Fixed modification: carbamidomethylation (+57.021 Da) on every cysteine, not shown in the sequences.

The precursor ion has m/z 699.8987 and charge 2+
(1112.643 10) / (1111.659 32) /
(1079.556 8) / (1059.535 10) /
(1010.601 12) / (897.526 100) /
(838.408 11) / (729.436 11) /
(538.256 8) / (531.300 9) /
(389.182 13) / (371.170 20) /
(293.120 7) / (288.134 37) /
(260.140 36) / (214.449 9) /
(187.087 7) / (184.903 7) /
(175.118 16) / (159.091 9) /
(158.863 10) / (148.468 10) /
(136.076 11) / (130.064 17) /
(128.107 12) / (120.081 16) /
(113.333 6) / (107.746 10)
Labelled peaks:
- 175.118: y1
- 531.300: y4
- 729.436: y6
- 897.526: y8
- 1010.601: y9
- 1111.659: y10
- 288.134: b2
- 389.182: b3
- 371.170: b3-18
- 260.140: a2
- 159.091: imm W
Hits:
#1 TWTLPAVVWIGR [confident, 99%]
PTMs: none
Share of listed intensity explained: 64%
Observed mass: 1397.783 Da

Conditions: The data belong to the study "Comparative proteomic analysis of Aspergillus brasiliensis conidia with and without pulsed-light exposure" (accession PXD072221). Species sampled: Aspergillus brasiliensis CBS 101740. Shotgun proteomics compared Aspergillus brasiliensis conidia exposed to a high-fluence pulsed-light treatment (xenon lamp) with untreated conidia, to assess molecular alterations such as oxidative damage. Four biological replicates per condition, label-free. Sample details: strain: CBS 101740; material: conidia; treatment: pulsed light; dose: 1.24 J/cm2. Protease used: trypsin. Analysis was carried out on Q Exactive HF.